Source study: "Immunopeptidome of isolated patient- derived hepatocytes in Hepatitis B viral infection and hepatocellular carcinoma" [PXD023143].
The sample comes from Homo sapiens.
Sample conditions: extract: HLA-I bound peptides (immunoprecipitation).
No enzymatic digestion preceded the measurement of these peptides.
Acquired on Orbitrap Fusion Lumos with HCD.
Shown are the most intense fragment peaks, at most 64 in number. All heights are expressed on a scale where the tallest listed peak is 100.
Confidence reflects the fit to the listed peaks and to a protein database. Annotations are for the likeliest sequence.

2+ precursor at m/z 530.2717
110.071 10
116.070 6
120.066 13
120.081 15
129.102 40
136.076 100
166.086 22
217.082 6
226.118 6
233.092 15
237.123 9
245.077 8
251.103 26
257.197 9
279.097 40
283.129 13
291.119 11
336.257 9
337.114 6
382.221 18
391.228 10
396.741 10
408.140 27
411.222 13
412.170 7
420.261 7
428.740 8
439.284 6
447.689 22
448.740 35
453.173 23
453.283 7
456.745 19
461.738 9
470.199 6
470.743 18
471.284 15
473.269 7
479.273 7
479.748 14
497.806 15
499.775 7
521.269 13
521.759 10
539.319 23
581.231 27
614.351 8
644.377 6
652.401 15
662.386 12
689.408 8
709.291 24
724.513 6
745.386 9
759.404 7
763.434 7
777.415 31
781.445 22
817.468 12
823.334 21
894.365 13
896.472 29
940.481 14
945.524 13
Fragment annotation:
* 120.066 = y1
* 283.129 = y2
* 411.222 = y3
* 539.319 = y4
* 652.401 = y5
* 781.445 = y6
* 391.228 = y6^2+
* 896.472 = y7
* 448.740 = y7^2+
* 279.097 = b2
* 408.140 = b3
* 777.415 = b6
* 940.481 = b7
* 470.743 = b7^2+
* 763.434 = y6-H2O
* 382.221 = y6-H2O^2+
* 759.404 = b6-H2O
* 461.738 = b7-H2O^2+
* 251.103 = a2
* 521.269 = p-H2O^2+
* 521.759 = p-NH3^2+
* 217.082 = DE-CO internal
* 245.077 = DE internal
* 257.197 = KK internal
* 420.261 = KKY internal
* 136.076 = Y immonium
Proposed peptides:
* YDEIKKYT (prob. 99%)
Cleavages seen: 7 of 7 | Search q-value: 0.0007 | From protein: ADP/ATP translocase 2 (SLC25A5, P05141) | Protein positions: 291-298 | Neutral mass: 1058.529 Da